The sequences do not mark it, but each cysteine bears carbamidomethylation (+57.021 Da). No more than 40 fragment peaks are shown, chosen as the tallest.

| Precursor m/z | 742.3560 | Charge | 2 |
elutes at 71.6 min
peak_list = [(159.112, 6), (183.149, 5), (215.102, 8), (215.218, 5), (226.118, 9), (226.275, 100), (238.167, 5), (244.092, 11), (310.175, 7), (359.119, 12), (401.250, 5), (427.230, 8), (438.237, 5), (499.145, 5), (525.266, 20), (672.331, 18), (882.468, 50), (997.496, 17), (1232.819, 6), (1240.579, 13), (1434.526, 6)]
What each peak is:
mz,ion
310.18,y2 +YK
438.24,y3 +Q
525.27,y4 +S
672.33,y5 +F
882.47,y7 +PI
997.50,y8 +D
1240.58,y10 +DQ
226.12,b3-18
215.10,int. VD
244.09,int. DQ
359.12,int. DQD
Best match: GSVDQDPIFSQYK (0.99)
PTMs: none
Chemical formula: C66H98N16O23
Theoretical neutral mass: 1482.6991 Da
Mass error: -1.1 ppm
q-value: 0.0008
From protein: Chlorophyll a-b binding protein, chloroplastic (LhcI-5, Q75VY6)
Location: 136-148
Organism: Chlamydomonas reinhardtii
Measured neutral mass: 1482.697 Da
Order not shown by the fragments: G1-V3, D4-Q5, P7-I8, Y12-K13

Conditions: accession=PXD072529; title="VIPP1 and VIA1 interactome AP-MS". Species in the dataset: Synechocystis sp. PCC 6803 and Chlamydomonas reinhardtii. Sample details: extract: co-immunoprecipitation eluate, in-gel trypsin digest. The protease here was trypsin. Peptide fragmentation: HCD.